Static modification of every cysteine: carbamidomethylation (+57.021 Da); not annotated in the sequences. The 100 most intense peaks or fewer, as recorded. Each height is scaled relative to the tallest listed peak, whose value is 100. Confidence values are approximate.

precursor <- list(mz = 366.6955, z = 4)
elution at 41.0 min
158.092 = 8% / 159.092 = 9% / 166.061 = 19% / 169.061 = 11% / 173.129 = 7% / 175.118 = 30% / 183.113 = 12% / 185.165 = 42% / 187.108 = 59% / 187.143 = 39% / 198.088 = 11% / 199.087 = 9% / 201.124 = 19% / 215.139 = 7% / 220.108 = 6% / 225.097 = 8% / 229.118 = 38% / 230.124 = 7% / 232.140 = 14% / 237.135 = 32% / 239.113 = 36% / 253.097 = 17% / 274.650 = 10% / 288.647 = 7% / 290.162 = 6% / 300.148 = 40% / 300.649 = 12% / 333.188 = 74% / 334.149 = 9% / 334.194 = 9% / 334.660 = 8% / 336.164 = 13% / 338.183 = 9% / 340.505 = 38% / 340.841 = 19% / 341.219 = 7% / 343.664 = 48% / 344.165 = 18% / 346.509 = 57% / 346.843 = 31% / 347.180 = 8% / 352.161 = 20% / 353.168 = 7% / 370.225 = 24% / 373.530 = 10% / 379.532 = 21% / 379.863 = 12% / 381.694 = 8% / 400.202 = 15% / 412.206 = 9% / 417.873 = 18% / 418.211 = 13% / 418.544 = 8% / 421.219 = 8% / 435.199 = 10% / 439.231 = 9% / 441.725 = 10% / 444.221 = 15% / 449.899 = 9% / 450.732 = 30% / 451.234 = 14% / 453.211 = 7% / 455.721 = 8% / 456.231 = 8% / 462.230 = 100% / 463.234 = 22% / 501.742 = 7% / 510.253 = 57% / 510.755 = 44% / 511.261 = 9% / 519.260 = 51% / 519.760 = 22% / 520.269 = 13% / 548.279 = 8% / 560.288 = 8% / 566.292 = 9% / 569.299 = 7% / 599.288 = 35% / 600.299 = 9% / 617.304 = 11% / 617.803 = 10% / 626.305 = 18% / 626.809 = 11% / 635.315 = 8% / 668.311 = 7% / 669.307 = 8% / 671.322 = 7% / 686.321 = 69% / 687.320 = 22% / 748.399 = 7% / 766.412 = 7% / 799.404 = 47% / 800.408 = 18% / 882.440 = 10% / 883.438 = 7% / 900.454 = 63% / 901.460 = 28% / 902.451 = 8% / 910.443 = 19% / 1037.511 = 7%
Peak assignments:
175.12: y_1 +R
232.14: y_2 +G
333.19: y_3 +T
462.23: y_4 +E
599.29: y_5 +H
300.15: y_5^2+
686.32: y_6 +S
343.66: y_6^2+
799.40: y_7 +L
400.20: y_7^2+
900.45: y_8 +T
450.73: y_8^2+
1037.51: y_9 +H
519.26: y_9^2+
346.51: y_9^3+
379.53: y_10^3+ +V
626.31: y_11^2+ +D
417.87: y_11^3+
566.29: b_10^2+
158.09: y_1-17
444.22: y_4-18
668.31: y_6-18
334.66: y_6-18^2+
882.44: y_8-18
441.73: y_8-18^2+
510.25: y_9-18^2+
617.30: y_11-18^2+
185.17: a_2
173.13: internal LS-28
183.11: internal LS-18
187.14: internal TL-28
201.12: internal LS
215.14: internal TL
225.10: internal SH
229.12: internal LD
237.14: internal VH
239.11: internal HT
338.18: internal VHT
352.16: internal DVH
439.23: internal HTLS
453.21: internal DVHT
300.65: y_5^2+ M+1
334.19: y_3 M+1
344.17: y_6^2+ M+1
346.84: y_9^3+ M+1
347.18: y_9^3+ M+2
379.86: y_10^3+ M+1
418.21: y_11^3+ M+1
418.54: y_11^3+ M+2
451.23: y_8^2+ M+1
463.23: y_4 M+1
510.76: y_9-18^2+ M+1
511.26: y_9-18^2+ M+2
519.76: y_9^2+ M+1
617.80: y_11-18^2+ M+1
626.81: y_11^2+ M+1
687.32: y_6 M+1
800.41: y_7 M+1
883.44: y_8-18 M+1
901.46: y_8 M+1
Interpretation: VLDVHTLSHETGR
ID confidence: 0.99
Formula: C62H102N20O21; Error: +0.0 ppm; Share of listed intensity explained: 76%; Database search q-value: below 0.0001; Protein's organism: Cupriavidus metallidurans; Residues whose order the peaks leave open: V1-L2

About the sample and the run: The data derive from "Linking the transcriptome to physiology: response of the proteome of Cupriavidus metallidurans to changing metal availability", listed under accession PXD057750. Sample: Cupriavidus metallidurans CH34. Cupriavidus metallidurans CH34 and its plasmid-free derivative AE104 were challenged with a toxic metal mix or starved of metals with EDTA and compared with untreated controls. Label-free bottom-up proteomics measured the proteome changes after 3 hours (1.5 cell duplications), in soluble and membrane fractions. Sample conditions: medium: Tris-buffered mineral salt medium with sodium gluconate. The protease here was trypsin. The instrument in this experiment was Orbitrap Exploris 480; ions were fragmented by HCD.